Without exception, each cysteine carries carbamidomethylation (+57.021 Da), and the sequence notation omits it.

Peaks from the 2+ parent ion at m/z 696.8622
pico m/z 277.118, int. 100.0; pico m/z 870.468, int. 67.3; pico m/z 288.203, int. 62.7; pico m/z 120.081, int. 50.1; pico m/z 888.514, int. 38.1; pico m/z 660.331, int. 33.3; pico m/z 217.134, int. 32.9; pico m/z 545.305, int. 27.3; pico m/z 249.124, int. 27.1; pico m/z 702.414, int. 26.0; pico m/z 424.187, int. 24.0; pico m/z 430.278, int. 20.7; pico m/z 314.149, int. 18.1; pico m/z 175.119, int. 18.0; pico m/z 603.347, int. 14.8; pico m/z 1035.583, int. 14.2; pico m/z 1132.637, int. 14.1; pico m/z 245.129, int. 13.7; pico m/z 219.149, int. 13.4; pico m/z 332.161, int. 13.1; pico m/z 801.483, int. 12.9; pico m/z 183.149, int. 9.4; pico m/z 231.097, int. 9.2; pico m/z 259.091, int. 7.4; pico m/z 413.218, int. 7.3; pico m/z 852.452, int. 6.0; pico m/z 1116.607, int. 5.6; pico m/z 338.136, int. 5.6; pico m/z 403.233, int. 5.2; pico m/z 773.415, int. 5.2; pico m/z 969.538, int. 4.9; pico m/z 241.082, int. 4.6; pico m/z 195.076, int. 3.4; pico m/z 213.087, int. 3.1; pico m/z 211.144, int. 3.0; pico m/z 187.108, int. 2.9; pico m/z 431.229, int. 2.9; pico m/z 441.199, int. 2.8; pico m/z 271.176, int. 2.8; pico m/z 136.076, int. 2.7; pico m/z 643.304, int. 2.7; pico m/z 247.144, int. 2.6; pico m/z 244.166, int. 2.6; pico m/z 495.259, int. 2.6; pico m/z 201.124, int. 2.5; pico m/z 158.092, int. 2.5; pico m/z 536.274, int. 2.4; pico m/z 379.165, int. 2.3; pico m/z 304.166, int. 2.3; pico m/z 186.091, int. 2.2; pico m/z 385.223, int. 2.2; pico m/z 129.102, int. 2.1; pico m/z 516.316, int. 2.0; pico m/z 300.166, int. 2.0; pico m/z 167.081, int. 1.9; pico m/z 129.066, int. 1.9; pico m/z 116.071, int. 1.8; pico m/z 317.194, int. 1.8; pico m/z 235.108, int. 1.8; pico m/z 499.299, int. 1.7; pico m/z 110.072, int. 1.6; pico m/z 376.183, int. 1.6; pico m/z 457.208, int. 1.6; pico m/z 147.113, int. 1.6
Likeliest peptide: FEFVPIN(deam)DIAAR (0.99)
Calculated monoisotopic mass: 1391.7085 Da | Mass error: +1.0 ppm | Explained intensity: 55% | Source protein: Replication protein A subunit (SFRICE_006183, A0A2H1WY01) | Location: 284-295
Explained peaks:
pico m/z 277.118, int. 100.0 "b2"; pico m/z 870.468, int. 67.3 "y8"; pico m/z 288.203, int. 62.7 "n/a"; pico m/z 120.081, int. 50.1 "immonium F"; pico m/z 888.514, int. 38.1 "n/a"; pico m/z 660.331, int. 33.3 "y6"; pico m/z 217.134, int. 32.9 "n/a"; pico m/z 545.305, int. 27.3 "y5"; pico m/z 249.124, int. 27.1 "a2"; pico m/z 702.414, int. 26.0 "n/a"; pico m/z 424.187, int. 24.0 "b3"; pico m/z 430.278, int. 20.7 "y4"; pico m/z 314.149, int. 18.1 "n/a"; pico m/z 175.119, int. 18.0 "y1"; pico m/z 603.347, int. 14.8 "n/a"; pico m/z 1035.583, int. 14.2 "n/a"; pico m/z 1132.637, int. 14.1 "n/a"; pico m/z 245.129, int. 13.7 "n/a"; pico m/z 219.149, int. 13.4 "int. FV-CO"; pico m/z 332.161, int. 13.1 "n/a"; pico m/z 801.483, int. 12.9 "n/a"; pico m/z 183.149, int. 9.4 "int. PI-CO"; pico m/z 231.097, int. 9.2 "n/a"; pico m/z 259.091, int. 7.4 "n/a"; pico m/z 413.218, int. 7.3 "n/a"; pico m/z 852.452, int. 6.0 "y8-H2O"; pico m/z 1116.607, int. 5.6 "y10"; pico m/z 338.136, int. 5.6 "n/a"; pico m/z 403.233, int. 5.2 "n/a"; pico m/z 773.415, int. 5.2 "y7"; pico m/z 969.538, int. 4.9 "y9"; pico m/z 241.082, int. 4.6 "n/a"; pico m/z 195.076, int. 3.4 "n/a"; pico m/z 213.087, int. 3.1 "n/a"; pico m/z 211.144, int. 3.0 "int. PI"; pico m/z 187.108, int. 2.9 "n/a"; pico m/z 431.229, int. 2.9 "n/a"; pico m/z 441.199, int. 2.8 "int. PIN(deam)D"; pico m/z 271.176, int. 2.8 "n/a"; pico m/z 136.076, int. 2.7 "n/a"; pico m/z 643.304, int. 2.7 "y6-NH3"; pico m/z 247.144, int. 2.6 "int. FV"; pico m/z 244.166, int. 2.6 "n/a"; pico m/z 495.259, int. 2.6 "n/a"; pico m/z 201.124, int. 2.5 "n/a"; pico m/z 158.092, int. 2.5 "y1-NH3"; pico m/z 536.274, int. 2.4 "n/a"; pico m/z 379.165, int. 2.3 "n/a"; pico m/z 304.166, int. 2.3 "n/a"; pico m/z 186.091, int. 2.2 "n/a"; pico m/z 385.223, int. 2.2 "n/a"; pico m/z 129.102, int. 2.1 "n/a"; pico m/z 516.316, int. 2.0 "n/a"; pico m/z 300.166, int. 2.0 "y3-NH3"; pico m/z 167.081, int. 1.9 "n/a"; pico m/z 129.066, int. 1.9 "n/a"; pico m/z 116.071, int. 1.8 "n/a"; pico m/z 317.194, int. 1.8 "y3"; pico m/z 235.108, int. 1.8 "n/a"; pico m/z 499.299, int. 1.7 "n/a"; pico m/z 110.072, int. 1.6 "n/a"; pico m/z 376.183, int. 1.6 "n/a"; pico m/z 457.208, int. 1.6 "n/a"; pico m/z 147.113, int. 1.6 "n/a"

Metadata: Species in the dataset: Spodoptera frugiperda and Trichoplusia ni. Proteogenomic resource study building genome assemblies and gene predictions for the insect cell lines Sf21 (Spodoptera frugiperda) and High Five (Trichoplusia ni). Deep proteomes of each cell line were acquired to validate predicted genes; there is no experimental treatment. Conditions of this sample: strain: Sf21; material: cells; extract: tryptic peptides, high pH reversed-phase prefractionated; method: MaxQuant Andromeda peak list, HCD FTMS. The sample was digested using trypsin. Note that fragments of known charge are reported as if singly charged.